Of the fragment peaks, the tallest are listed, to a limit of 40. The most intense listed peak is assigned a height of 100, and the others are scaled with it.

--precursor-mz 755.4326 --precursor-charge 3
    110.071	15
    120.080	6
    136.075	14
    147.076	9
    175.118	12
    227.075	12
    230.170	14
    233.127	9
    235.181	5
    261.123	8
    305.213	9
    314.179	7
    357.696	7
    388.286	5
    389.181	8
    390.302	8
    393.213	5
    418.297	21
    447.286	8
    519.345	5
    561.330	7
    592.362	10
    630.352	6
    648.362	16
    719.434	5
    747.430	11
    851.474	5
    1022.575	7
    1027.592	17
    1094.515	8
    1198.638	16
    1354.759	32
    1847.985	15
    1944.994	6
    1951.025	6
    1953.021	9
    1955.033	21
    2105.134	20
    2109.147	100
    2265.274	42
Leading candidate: (+304.21)-ITYIDGDK(+304.21)GELLYR
Estimated confidence: probable
Alternative assignments: none close
PTMs: a TMTpro tag on the N-terminus and a TMTpro tag on K8
Molecular formula: C91[13C]14H168N20[15N]4O30
Monoisotopic mass: 2263.2709 Da
Matched intensity: 19%
Cleavages seen: 4 of 13
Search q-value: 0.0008
Measured neutral mass: 2263.276 Da
Residues whose order the peaks leave open: Y3-D5, G6-Y13
Peak annotations:
    110.071	15 unknown
    120.080	6 unknown
    136.075	14 imm Y
    147.076	9 unknown
    175.118	12 y1
    227.075	12 unknown
    230.170	14 unknown
    233.127	9 unknown
    235.181	5 unknown
    261.123	8 unknown
    305.213	9 cleaved tag
    314.179	7 unknown
    357.696	7 unknown
    388.286	5 unknown
    389.181	8 unknown
    390.302	8 a1
    393.213	5 unknown
    418.297	21 b1
    447.286	8 unknown
    519.345	5 b2
    561.330	7 unknown
    592.362	10 unknown
    630.352	6 unknown
    648.362	16 unknown
    719.434	5 unknown
    747.430	11 unknown
    851.474	5 unknown
    1022.575	7 unknown
    1027.592	17 unknown
    1094.515	8 unknown
    1198.638	16 unknown
    1354.759	32 y9
    1847.985	15 unknown
    1944.994	6 unknown
    1951.025	6 unknown
    1953.021	9 unknown
    1955.033	21 unknown
    2105.134	20 unknown
    2109.147	100 unknown
    2265.274	42 unknown

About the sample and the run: The protease here was trypsin. Recorded on Orbitrap Exploris 480. Processing: isotope clusters collapsed and converted to charge 1; other peaks left as measured.